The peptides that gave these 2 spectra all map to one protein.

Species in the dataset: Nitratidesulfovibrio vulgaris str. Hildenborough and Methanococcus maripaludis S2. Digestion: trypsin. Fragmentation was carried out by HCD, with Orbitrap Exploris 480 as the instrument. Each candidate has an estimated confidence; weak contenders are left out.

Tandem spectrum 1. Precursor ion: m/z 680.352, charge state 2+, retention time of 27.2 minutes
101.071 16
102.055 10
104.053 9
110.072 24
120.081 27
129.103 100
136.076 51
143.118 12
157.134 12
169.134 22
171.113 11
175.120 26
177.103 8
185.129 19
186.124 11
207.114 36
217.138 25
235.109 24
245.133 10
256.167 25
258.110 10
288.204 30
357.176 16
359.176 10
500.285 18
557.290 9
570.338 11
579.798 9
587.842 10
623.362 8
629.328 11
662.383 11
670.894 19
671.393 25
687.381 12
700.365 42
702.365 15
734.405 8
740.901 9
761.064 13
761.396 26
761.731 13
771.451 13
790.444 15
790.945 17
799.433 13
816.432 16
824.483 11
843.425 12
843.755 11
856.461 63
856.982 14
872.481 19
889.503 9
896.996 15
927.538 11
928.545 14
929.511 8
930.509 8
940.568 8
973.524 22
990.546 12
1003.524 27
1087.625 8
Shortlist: {"IDQFGVAEPDIR": "99%"}
Annotated peaks: {"175.120": "y(1)", "288.204": "y(2)", "500.285": "y(4)", "629.328": "y(5)", "700.365": "y(6)", "799.433": "y(7)", "856.461": "y(8)", "1003.524": "y(9)", "357.176": "b(3)", "557.290": "y(10)-18^2+", "101.071": "immonium Q", "102.055": "immonium E", "120.081": "immonium F"}

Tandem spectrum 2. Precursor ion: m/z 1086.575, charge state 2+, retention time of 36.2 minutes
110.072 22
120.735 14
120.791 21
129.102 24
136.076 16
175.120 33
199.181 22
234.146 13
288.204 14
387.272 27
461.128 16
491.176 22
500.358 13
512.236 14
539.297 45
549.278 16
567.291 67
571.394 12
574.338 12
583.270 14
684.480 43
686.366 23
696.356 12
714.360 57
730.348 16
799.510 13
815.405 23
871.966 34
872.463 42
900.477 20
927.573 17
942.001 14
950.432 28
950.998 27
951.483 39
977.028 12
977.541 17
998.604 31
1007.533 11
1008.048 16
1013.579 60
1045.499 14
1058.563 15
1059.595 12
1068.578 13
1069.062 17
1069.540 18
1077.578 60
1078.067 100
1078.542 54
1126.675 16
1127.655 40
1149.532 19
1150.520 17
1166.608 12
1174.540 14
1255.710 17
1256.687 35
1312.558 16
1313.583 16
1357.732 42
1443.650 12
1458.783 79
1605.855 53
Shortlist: {"ASITGHFTTEEAQDLAIVLR": "99%"}
Annotated peaks: {"175.120": "y(1)", "288.204": "y(2)", "387.272": "y(3)", "500.358": "y(4)", "571.394": "y(5)", "684.480": "y(6)", "799.510": "y(7)", "927.573": "y(8)", "998.604": "y(9)", "1127.655": "y(10)", "1256.687": "y(11)", "1357.732": "y(12)", "1458.783": "y(13)", "1605.855": "y(14)", "871.966": "y(15)^2+", "900.477": "y(16)^2+", "950.998": "y(17)^2+", "1007.533": "y(18)^2+", "567.291": "b(6)", "714.360": "b(7)", "815.405": "b(8)", "1045.499": "b(10)", "1174.540": "b(11)", "942.001": "y(17)-18^2+", "549.278": "b(6)-18", "696.356": "b(7)-18", "539.297": "a(6)", "686.366": "a(7)", "1077.578": "parent-18^2+", "1078.067": "parent-17^2+", "110.072": "immonium H", "872.463": "y(15)^2+ M+1"}

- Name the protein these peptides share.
  Protein translocase subunit SecD (secD, Q72B20, Nitratidesulfovibrio vulgaris).

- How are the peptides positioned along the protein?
  IDQFGVAEPDIR (166-177), ASITGHFTTEEAQDLAIVLR (324-343).

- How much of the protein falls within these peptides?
  In residues: 32 of 532, or 6%.